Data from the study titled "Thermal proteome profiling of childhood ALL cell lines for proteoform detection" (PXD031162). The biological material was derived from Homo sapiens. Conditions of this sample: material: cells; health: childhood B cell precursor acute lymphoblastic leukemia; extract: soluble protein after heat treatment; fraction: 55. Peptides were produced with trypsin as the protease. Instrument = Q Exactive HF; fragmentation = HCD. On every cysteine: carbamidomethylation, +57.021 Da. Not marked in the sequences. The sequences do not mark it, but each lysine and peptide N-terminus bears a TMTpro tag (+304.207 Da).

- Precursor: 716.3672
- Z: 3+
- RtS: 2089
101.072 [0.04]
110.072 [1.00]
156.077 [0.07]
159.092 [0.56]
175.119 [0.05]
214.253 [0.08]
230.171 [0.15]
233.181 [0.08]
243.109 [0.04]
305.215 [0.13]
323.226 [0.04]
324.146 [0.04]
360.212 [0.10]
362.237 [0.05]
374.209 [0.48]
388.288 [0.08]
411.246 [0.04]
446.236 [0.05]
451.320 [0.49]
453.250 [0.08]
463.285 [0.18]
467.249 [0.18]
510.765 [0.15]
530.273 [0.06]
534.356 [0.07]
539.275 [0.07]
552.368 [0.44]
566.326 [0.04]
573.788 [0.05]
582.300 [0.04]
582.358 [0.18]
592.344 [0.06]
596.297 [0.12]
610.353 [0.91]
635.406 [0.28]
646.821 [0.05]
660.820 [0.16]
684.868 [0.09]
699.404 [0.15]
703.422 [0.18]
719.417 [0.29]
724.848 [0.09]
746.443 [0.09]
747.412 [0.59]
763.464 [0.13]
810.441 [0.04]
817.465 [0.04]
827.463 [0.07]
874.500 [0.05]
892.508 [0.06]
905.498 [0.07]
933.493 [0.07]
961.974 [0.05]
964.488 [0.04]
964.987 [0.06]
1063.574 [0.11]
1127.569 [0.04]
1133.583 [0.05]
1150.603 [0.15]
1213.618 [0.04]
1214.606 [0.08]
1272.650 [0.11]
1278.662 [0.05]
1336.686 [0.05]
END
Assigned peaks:
* 451.320 = y1
* 552.368 = y2
* 699.404 = y3
* 827.463 = y4
* 1127.569 = y7
* 1214.606 = y8
* 362.237 = b1
* 463.285 = b2
* 610.353 = b3
* 747.412 = b4
* 374.209 = b4^2
* 933.493 = b5
* 467.249 = b5^2
* 510.765 = b6^2
* 539.275 = b7^2
* 596.297 = b8^2
* 660.820 = b9^2
* 724.848 = b10^2
* 534.356 = y2-H2O
* 635.406 = y3-CH4SO
* 763.464 = y4-CH4SO
* 810.441 = y4-NH3
* 892.508 = y5-CH4SO
* 1063.574 = y7-CH4SO
* 1150.603 = y8-CH4SO
* 1336.686 = y9-CH4SO
* 592.344 = b3-H2O
* 530.273 = b7-H2O^2
* 582.358 = a3
* 719.417 = a4
* 905.498 = a5
* 324.146 = int(HW)
* 101.072 = imm(Q)
* 110.072 = imm(H)
* 159.092 = imm(W)
* 305.215 = cleaved tag
Proposed sequence: GTFHWSGNEQM[Oxidation]TK
Confidence: 99%
Modifications: oxidation on M11 | Elemental formula: C82[13C]14H145N21[15N]4O28S | Calculated monoisotopic mass: 2146.0763 Da | Error: +1.6 ppm | Share of listed intensity explained: 80% | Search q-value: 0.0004